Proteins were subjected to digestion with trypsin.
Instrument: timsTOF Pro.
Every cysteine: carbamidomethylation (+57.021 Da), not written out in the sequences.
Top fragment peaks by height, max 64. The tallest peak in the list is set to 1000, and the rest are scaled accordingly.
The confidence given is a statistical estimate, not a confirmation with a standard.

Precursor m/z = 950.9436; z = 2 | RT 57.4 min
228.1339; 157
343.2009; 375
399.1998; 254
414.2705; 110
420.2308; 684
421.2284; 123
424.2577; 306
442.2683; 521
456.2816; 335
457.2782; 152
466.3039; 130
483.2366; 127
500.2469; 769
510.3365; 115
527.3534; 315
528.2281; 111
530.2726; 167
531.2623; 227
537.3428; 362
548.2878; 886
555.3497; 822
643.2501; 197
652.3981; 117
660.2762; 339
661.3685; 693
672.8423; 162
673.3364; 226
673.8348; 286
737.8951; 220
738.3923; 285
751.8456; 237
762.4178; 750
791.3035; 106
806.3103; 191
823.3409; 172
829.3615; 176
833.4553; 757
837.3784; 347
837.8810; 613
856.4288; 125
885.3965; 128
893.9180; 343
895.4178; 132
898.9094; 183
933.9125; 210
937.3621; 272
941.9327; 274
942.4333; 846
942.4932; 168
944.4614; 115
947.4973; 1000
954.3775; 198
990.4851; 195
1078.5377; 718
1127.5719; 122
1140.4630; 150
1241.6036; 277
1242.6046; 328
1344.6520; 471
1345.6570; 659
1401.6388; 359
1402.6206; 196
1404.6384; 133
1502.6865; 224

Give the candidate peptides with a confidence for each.
NLGNTCYMNATLQCLK - 99%

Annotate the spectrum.
* 420.2308 = y3
* 548.2878 = y4
* 661.3685 = y5
* 762.4178 = y6
* 833.4553 = y7
* 947.4973 = y8
* 1078.5377 = y9
* 1241.6036 = y10
* 1401.6388 = y11
* 1502.6865 = y12
* 751.8456 = y12^2
* 837.3784 = y14^2
* 893.9180 = y15^2
* 228.1339 = b2
* 399.1998 = b4
* 500.2469 = b5
* 660.2762 = b6
* 823.3409 = b7
* 954.3775 = b8
* 530.2726 = y4-18
* 531.2623 = y4-17
* 885.3965 = y15-17^2
* 643.2501 = b6-17
* 806.3103 = b7-17
* 937.3621 = b8-17
* 941.9327 = p-18^2
* 942.4333 = p-17^2
* 343.2009 = TLQ internal
* 837.8810 = y14^2 M+1
* 1242.6046 = y10 M+1

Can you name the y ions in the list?
y3, y4, y5, y6, y7, y8, y9, y10, y11, y12, y14 and y15.